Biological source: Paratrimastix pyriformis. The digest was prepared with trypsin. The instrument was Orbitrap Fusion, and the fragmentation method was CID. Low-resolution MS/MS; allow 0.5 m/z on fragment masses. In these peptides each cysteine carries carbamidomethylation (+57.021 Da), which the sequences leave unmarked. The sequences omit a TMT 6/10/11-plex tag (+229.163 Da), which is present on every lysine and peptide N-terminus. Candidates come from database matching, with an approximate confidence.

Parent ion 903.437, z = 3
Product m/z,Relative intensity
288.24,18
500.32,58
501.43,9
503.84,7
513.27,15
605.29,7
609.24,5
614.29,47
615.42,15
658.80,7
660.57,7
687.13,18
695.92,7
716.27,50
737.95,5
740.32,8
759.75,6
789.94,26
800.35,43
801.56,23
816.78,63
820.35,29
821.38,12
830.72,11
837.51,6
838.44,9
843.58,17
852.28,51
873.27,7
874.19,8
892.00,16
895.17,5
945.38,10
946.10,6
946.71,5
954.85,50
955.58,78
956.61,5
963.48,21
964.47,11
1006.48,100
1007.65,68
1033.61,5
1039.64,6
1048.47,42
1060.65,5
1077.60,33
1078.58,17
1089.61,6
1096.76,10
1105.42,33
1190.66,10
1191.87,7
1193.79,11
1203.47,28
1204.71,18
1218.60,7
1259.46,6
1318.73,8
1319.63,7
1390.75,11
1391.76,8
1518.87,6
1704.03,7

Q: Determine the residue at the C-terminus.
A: Arginine, written R.

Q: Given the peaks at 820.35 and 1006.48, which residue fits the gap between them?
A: The step is 186.13; tryptophan (W) has residue mass 186.08 and matches it.

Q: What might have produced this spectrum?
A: DPYSGAWPDTAQLNYWNPDLR 99%

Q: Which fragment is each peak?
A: [(288.24, "y2+"), (500.32, "y4+"), (614.29, "y5+"), (800.35, "y6+"), (963.48, "y7+"), (1077.60, "y8+"), (1190.66, "y9+"), (1318.73, "y10+"), (852.28, "y14++"), (605.29, "b3+"), (820.35, "b6+"), (1006.48, "b7+"), (503.84, "b7++"), (1218.60, "b9+"), (1319.63, "b10+"), (1390.75, "b11+"), (1518.87, "b12+"), (759.75, "b12++"), (816.78, "b13++"), (954.85, "b15++"), (1048.47, "b16++"), (1105.42, "b17++"), (946.10, "b15-H2O++"), (945.38, "y15++ or y7-H2O+"), (501.43, "y4+ isotope"), (615.42, "y5+ isotope"), (821.38, "b6+ isotope"), (964.47, "y7+ isotope"), (1007.65, "b7+ isotope"), (1078.58, "y8+ isotope"), (1391.76, "b11+ isotope")]

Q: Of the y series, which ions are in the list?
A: y2, y4, y5, y6, y7, y8, y9, y10 and y14.

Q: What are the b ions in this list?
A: b3, b6, b7, b9, b10, b11, b12, b13, b15, b16 and b17.

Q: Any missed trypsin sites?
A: Zero missed sites.

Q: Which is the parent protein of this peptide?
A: Alpha amylase (PAPYR_4149, A0ABQ8UMR9), residues 191 to 211.